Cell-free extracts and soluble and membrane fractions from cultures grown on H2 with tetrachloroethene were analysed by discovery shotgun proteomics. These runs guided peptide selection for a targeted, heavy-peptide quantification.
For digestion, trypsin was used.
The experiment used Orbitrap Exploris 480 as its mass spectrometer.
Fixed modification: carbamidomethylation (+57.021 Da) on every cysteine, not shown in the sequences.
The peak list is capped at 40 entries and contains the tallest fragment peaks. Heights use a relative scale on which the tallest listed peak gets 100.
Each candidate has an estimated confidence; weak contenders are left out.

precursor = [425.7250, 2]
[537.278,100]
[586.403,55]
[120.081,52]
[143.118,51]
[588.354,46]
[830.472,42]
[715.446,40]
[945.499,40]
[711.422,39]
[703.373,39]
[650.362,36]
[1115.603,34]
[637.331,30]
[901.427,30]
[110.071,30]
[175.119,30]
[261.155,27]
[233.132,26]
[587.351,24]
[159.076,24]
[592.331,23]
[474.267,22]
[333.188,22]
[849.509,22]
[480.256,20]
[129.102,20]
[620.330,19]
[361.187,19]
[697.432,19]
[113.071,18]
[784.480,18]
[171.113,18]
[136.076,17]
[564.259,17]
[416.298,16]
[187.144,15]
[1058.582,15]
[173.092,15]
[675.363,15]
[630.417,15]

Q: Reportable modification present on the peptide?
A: No.

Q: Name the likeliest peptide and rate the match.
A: EALGFASR (confident, 99%)

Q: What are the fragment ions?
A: imm(F) at 120.081, a2 at 173.092, y1 at 175.119, y3 at 333.188, y4 at 480.256, y5 at 537.278, y6 at 650.362
Further peaks fit a co-eluting peptide: GTGLDDEGLIRK, charge 3, m/z 425.23; its peaks: b2 at 159.076, y3 at 416.298, y5 at 586.403, y6 at 715.446, y7 at 830.472, y8 at 945.499, y9 at 1058.582, y10 at 1115.603